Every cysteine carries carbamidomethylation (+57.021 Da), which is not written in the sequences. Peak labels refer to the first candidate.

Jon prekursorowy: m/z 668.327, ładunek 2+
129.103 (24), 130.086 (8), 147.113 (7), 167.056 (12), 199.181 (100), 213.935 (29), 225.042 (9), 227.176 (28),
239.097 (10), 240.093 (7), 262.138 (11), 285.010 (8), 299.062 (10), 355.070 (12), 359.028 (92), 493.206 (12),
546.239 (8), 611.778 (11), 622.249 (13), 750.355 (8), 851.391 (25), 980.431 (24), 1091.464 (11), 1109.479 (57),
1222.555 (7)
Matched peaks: 129.103 y1-H2O, 130.086 y1-NH3, 147.113 y1, 199.181 a2, 227.176 b2, 262.138 y2, 493.206 y4, 546.239 y9-H2O²⁺, 611.778 y10²⁺, 622.249 y5, 750.355 y6, 851.391 y7, 980.431 y8, 1091.464 y9-H2O, 1109.479 y9, 1222.555 y10
Match: IIEETKECADK (prob. 99%)
Modified residues: only the fixed ones | Molecular formula: C55H94N14O22S | Share of listed intensity explained: 65% | Bonds covered: 9 of 10 | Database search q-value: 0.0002 | Measured neutral mass: 1334.639 Da | Order taken from the database: C8-A9

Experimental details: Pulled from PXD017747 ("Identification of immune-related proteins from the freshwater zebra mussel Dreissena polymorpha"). The sample under study is from Dreissena polymorpha. Proteins were proteolysed with trypsin. Instrument: Q Exactive HF.